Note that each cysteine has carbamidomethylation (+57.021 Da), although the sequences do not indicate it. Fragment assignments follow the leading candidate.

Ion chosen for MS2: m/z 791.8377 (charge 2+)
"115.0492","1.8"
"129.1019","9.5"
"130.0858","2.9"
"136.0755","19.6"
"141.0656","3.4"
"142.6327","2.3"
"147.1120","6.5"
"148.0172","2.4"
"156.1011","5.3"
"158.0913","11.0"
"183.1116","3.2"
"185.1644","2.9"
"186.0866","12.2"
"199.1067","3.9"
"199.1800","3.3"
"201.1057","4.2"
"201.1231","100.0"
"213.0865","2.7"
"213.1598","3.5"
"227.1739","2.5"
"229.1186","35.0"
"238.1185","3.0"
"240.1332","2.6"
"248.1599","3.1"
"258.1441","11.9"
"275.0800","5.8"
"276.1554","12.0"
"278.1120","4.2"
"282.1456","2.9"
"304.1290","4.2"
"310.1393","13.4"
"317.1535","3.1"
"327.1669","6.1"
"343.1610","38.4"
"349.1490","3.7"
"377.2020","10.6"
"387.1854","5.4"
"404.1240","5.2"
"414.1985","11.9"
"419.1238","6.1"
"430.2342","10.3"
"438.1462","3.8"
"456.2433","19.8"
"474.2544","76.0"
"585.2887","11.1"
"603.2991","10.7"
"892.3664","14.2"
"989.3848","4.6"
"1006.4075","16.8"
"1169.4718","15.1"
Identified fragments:
y1: 147.1120
y2: 276.1554
y3: 377.2020
y4: 474.2544
y5: 603.2991
y7: 892.3664
y8: 1006.4075
y9: 1169.4718
b2: 229.1186
b3: 343.1610
b4: 414.1985
y1-H2O: 129.1019
y1-NH3: 130.0858
y2-H2O: 258.1441
y4-H2O: 456.2433
y5-H2O: 585.2887
y8-NH3: 989.3848
a2: 201.1231
internal NA-CO: 158.0913
internal NA: 186.0866
internal PT: 199.1067
internal NC: 275.0800
internal YN: 278.1120
internal NAY: 349.1490
internal NCE: 404.1240
internal CEE: 419.1238
internal YNC: 438.1462
imm Y: 136.0755
Proposed peptides:
* DINAYNCEEPTEK (0.99)
Chemical formula: C65H99N17O27S; Monoisotopic mass: 1581.6617 Da; Mass error: -0.5 ppm; Intensity explained: 84%; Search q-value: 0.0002; Protein: Peroxiredoxin-6 (PRDX6, P30041); Organism: Homo sapiens; Neutral mass: 1581.661 Da; Residues whose order the peaks leave open: D1-I2, C7-E8

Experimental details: The sample originates from Homo sapiens. Cryo-milled skin was extracted step-wise into a cellular fraction (NaCl/CHAPS), a soluble ECM fraction (chaotrope) and an insoluble ECM fraction (CNBr digest). Each fraction was digested by FASP with trypsin and analysed by nanoLC C18 120-min gradient on an LTQ Orbitrap Velos with top-20 CID. Conditions of this sample: material: skin, forearm (sun-exposed); extract: cellular fraction (NaCl/CHAPS). Proteolytic enzyme: trypsin. The instrument used was LTQ Orbitrap Velos.